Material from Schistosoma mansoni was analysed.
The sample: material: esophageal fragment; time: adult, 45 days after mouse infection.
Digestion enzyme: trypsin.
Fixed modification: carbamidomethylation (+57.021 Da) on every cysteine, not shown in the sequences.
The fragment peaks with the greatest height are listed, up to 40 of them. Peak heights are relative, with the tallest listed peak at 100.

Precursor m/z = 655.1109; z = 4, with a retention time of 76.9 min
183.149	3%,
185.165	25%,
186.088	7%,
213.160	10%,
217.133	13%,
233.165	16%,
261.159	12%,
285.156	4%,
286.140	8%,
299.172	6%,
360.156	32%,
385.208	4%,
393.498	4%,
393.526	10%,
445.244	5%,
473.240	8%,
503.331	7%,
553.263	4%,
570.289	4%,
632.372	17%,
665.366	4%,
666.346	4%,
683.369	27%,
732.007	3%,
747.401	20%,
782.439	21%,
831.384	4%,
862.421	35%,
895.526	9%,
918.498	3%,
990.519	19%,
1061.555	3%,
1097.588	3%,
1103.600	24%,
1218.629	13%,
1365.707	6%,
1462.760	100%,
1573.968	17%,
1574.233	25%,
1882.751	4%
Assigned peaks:
a2 185.17
int. GQ 186.09
b2 213.16
int. LF-CO 233.17
int. LF 261.16
int. GQV 285.16
int. IGD 286.14
int. LGQ 299.17
int. PFD 360.16
b4 385.21
int. LPFD 473.24
y4 503.33
y5 632.37
b7-H2O 665.37
b7-NH3 666.35
b7 683.37
y6 747.40
b8 782.44
y7 862.42
b9 895.53
y15 2+ 918.50
y8 990.52
y9 1103.60
y10 1218.63
y11 1365.71
y12 1462.76
Hits:
1. VIGDLGQVLFLPFDLKDDESLRK [99%]
Monoisotopic mass: 2616.4163 Da
Bond coverage: 14 of 22
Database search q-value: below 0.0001
Neutral mass: 2616.414 Da
Stretches of unproven order: V1-I2, G3-D4, L5-Q7, F10-L11, S20-K23